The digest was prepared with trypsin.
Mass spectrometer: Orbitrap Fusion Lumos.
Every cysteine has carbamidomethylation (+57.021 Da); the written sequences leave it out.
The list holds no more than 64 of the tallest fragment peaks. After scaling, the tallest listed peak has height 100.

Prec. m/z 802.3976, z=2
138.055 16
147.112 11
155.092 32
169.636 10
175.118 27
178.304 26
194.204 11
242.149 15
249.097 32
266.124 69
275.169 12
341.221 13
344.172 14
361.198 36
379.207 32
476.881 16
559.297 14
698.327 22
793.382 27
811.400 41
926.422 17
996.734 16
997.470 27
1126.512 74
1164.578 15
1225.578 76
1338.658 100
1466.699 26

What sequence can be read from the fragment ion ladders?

For the precursor at m/z 802.3976 in charge state 2+, the neutral mass is 1602.781 Da.

y ions, from the C-terminus, starting at water plus a proton (19.018):
y1 175.118: +156.100 = R
y? 698.327: +523.209 = unidentified residues
y? 811.400: +113.073 = L/I
y? 926.422: +115.022 = D
y? 997.470: +71.048 = A
y? 1126.512: +129.042 = E
y? 1225.578: +99.066 = V
y? 1338.658: +113.080 = L/I
y? 1466.699: +128.041 = Q
Final y -> MH+: 137.09 = H

Starting from a proton (1.007), the b series reads from the N-terminus:
b2 266.124: +265.117 = possibly H + Q (order not shown)
b3 379.207: +113.083 = L/I
b? 793.382: +414.175 = unidentified residues

That gives HQLVEADL<gap 523.209>R; these steps do not settle the rest. Read L as L or I.

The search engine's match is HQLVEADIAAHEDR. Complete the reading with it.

523.209: AAHED, 523.203 by calculation
Calculated mass 1602.775 Da; observed 1602.781 Da.

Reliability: very strong, 99%
Peak labels: y1 = 175.12, y6 = 698.33, y7 = 811.40, y8 = 926.42, y9 = 997.47, y10 = 1126.51, y11 = 1225.58, y12 = 1338.66, y13 = 1466.70, b2 = 266.12, b3 = 379.21, b7 = 793.38, b2-NH3 = 249.10, b3-H2O = 361.20, int(QL) = 242.15